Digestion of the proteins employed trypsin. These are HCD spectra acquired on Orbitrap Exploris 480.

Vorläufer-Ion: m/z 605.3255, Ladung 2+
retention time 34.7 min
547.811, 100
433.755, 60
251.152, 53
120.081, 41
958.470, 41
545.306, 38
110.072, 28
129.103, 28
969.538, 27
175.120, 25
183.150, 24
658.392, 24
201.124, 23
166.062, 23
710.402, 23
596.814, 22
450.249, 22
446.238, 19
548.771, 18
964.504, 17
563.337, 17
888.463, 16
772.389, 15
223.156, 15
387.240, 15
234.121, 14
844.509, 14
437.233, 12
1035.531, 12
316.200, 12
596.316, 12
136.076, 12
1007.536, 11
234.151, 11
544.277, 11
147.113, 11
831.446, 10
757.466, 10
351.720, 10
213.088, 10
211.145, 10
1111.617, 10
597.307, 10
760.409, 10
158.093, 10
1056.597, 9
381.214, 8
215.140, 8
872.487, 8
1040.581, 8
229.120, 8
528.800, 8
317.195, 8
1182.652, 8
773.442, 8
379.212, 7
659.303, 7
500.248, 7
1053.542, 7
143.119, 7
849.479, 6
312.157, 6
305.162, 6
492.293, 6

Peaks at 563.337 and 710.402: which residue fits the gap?
The residue mass of phenylalanine (F) is 147.068, which matches the gap of 147.065.

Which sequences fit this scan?
DLDRFIAGFR
Match probability: 99%

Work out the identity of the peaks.
m/z 547.811: y9++
m/z 433.755: y7++
m/z 120.081: imm F
m/z 175.120: y1
m/z 201.124: a2
m/z 710.402: y6
m/z 596.814: precursor-NH3++
m/z 450.249: y4
m/z 964.504: y8-NH3
m/z 563.337: y5
m/z 888.463: b8
m/z 1035.531: b9
m/z 596.316: precursor-H2O++
m/z 1007.536: a9
m/z 831.446: b7
m/z 760.409: b6
m/z 158.093: y1-NH3
m/z 229.120: b2
m/z 379.212: y3
m/z 500.248: b4
m/z 849.479: y7-NH3
m/z 305.162: y2-NH3

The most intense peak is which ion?
The peak at m/z 547.811 is the ion y9++, which here means the last 9 residues (LDRFIAGFR), charge 2+.

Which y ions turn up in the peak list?
y1, y3, y4, y5, y6, y7 and y9.

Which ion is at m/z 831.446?
Identity of m/z 831.446: b7 - the first 7 residues (DLDRFIA), charge 1+.